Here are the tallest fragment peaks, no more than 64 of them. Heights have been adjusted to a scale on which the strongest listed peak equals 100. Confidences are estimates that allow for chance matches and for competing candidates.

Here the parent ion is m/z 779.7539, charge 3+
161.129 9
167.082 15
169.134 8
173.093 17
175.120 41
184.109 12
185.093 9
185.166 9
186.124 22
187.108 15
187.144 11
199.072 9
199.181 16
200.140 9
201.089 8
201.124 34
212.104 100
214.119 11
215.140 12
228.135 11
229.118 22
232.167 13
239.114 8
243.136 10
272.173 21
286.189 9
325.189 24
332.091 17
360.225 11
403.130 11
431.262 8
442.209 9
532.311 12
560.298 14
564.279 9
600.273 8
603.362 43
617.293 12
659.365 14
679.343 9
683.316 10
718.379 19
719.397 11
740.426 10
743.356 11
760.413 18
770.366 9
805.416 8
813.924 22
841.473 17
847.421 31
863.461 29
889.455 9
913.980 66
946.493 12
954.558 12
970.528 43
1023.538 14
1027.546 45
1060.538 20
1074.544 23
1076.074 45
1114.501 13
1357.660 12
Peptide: SVPNLTVIRPADANETVQAWR
Confidence: confident
Calculated mass: 2336.2237 Da | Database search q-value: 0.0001 | Protein: Transketolase (tktA, Q1Q778) | Residues: 490-510 | Species: Kuenenia stuttgartiensis | Observed mass: 2336.240 Da
Fragment assignments:
y1	175.120
b2	187.108
int(PNL)	325.189
y4	560.298
y5	659.365
y6	760.413
y14-17^2	805.416
y14^2	813.924
y15^2	863.461
y7	889.455
y16^2	913.980
y17^2	970.528
y18^2	1027.546
y9	1074.544
y19^2	1076.074
y12	1357.660

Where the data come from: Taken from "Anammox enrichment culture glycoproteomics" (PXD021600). Species in the dataset: Candidatus Kuenenia stuttgartensis and Candidatus Brocadia sapporoensis. Conditions of this sample: material: enrichment culture biomass. enzyme=trypsin. Fragmentation: HCD; instrument: Q Exactive.